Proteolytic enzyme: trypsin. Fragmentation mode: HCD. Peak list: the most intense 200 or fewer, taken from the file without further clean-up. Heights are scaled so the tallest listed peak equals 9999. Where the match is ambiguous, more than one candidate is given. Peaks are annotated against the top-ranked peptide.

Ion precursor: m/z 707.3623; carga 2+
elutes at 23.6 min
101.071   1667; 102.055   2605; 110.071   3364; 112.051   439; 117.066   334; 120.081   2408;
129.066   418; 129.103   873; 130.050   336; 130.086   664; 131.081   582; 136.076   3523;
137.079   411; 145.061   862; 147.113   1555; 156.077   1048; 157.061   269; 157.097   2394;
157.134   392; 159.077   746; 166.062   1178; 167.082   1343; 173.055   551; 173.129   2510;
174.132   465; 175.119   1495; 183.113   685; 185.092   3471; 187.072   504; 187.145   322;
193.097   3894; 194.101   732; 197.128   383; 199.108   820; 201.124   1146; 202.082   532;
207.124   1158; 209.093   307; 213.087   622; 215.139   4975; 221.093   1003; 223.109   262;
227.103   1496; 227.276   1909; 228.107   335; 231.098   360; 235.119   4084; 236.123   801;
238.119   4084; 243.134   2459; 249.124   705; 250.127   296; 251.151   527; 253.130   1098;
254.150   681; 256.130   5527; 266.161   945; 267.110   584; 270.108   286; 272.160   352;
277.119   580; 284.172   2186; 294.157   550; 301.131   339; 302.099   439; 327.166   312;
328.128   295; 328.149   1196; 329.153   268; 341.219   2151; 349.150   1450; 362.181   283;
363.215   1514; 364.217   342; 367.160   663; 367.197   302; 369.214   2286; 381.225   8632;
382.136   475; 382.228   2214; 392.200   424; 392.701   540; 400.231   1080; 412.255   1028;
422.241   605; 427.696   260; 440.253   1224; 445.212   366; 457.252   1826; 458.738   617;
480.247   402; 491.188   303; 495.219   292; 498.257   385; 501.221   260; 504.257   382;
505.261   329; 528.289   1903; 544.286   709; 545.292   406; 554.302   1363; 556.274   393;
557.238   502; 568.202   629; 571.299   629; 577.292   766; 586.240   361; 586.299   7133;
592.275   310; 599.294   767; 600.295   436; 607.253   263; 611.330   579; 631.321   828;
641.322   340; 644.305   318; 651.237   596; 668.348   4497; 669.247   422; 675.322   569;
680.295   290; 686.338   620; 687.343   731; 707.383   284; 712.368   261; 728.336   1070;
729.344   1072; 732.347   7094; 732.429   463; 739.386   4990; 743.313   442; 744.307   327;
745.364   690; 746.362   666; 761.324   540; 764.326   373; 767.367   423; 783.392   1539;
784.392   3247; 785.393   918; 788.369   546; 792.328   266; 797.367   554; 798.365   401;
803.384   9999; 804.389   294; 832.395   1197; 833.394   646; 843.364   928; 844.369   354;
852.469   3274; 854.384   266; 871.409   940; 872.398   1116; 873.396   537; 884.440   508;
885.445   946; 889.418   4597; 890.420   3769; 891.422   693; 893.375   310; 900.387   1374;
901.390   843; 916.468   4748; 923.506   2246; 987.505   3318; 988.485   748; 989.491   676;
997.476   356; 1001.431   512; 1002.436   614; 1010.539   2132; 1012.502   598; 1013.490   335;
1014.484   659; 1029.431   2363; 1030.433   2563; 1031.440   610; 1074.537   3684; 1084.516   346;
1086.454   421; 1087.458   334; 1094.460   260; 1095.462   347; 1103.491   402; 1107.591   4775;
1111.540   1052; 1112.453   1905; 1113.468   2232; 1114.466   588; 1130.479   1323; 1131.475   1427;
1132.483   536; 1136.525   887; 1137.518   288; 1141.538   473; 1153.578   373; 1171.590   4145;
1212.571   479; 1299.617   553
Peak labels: 175.119 y1 +R | 400.231 y3 +PQ | 457.252 y4 +G | 528.289 y5 +A | 675.322 y6 +M[Oxidation] | 732.347 y7 +G | 803.384 y8 +A | 916.468 y9 +L | 458.738 y9^2+ | 987.505 y10 +A | 1074.537 y11 +S | 1171.590 y12 +P | 586.299 y12^2+ | 243.134 b2 +LE | 498.257 b5 +PSA | 1014.484 b11 | 1111.540 b12 +P | 611.330 y6-64 | 668.348 y7-64 | 739.386 y8-64 | 852.469 y9-64 | 923.506 y10-64 | 1010.539 y11-64 | 1107.591 y12-64 | 1153.578 y12-18 | 554.302 y12-64^2+ | 577.292 y12-18^2+ | 480.247 b5-18 | 215.139 a2 | 238.119 int(PSA-18) | 254.150 int(SAL-18) | 256.130 int(PSA) | 272.160 int(SAL) | 369.214 int(PSAL) | 440.253 int(PSALA) | 101.071 imm. Q | 102.055 imm. E | 804.389 y8 iso1
Best candidate: LEPSALAGM[Oxidation]AGPQR - 0.99
Modified residues: oxidation on M9 | Chemical formula: C59H100N18O20S | Error: +1.3 ppm | Share of listed intensity explained: 40% | Bond coverage: 12 of 13 | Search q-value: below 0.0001 | Precursor neutral mass: 1412.710 Da | Residues the ladder does not order: L1-E2
Probable co-eluting peptide: DGEPETPPNNWR, 2+, precursor 706.32. Ions: 173.055 b2 | 302.099 b3 | 686.338 y5 | 783.392 y6 | 884.440 y7